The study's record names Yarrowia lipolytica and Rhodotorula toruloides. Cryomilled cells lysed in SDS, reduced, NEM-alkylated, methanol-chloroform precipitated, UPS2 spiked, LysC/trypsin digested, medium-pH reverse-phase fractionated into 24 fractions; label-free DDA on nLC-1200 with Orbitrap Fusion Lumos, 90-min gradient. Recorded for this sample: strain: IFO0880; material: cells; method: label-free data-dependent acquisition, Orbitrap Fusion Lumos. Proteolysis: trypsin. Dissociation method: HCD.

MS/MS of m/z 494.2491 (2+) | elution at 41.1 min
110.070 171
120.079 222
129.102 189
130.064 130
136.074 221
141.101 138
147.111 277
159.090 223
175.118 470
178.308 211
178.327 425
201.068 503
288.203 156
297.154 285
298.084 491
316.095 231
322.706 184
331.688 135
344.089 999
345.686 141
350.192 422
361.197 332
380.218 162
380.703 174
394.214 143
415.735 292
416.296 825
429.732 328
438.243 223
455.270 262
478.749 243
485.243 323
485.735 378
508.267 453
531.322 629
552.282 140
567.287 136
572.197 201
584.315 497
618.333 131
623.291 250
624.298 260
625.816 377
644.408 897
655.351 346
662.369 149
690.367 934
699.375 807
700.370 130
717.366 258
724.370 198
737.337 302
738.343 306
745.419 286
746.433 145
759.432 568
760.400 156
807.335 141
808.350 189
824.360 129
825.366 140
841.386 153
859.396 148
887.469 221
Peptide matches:
  C(+125.05)DLDIRK	95%
Molecular formula: C41H70N12O14S | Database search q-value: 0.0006 | Observed mass: 986.484 Da | Residues whose order the peaks leave open: I5-R6
Ions assigned:
  129.10 y1-H2O
  147.11 y1
  201.07 a1
  316.10 a2
  322.71 y5^2+
  344.09 b2
  380.22 y6^2+
  416.30 y3
  485.24 parent-H2O^2+
  485.74 parent-NH3^2+
  531.32 y4
  572.20 b4
  644.41 y5
  759.43 y6
  824.36 b6-NH3
  841.39 b6